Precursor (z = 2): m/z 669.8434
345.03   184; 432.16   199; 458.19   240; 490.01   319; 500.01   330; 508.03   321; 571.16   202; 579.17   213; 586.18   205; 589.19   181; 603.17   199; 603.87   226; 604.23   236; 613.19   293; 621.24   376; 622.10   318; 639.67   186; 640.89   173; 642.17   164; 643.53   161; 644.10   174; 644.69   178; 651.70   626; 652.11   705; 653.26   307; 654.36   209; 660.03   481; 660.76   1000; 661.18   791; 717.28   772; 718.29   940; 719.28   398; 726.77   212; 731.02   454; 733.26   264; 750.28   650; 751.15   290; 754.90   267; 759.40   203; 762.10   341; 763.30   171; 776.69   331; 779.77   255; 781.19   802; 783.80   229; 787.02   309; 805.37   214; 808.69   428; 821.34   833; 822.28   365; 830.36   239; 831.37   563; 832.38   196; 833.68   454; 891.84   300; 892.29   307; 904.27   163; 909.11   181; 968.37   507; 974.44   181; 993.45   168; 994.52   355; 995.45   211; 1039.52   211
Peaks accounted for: 345.03 y3, 579.17 y5, 750.28 y7, 821.34 y8, 968.37 y9, 1039.52 y10, 589.19 b6, 831.37 b9, 994.52 b10, 733.26 y7-NH3, 571.16 b6-H2O, 660.76 p-H2O++, 751.15 y7 isotope, 822.28 y8 isotope, 832.38 b9 isotope, 995.45 b10 isotope
Putative peptide: EGLAFAGNAYIGR
Certainty: very high, 99%
Other possibilities: none close
Modified residues: none; Precursor error: -0.4 ppm; Bond coverage: 7 of 12; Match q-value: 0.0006

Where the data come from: Derived from Rhizobium cf. leguminosarum. The sample: material: whole cell lysate; treatment: sulfoquinovose. Digestion of the proteins employed trypsin. The spectra come from LTQ Orbitrap Elite, and fragmentation was by CID. Expect fragment mass errors of up to 0.5 m/z.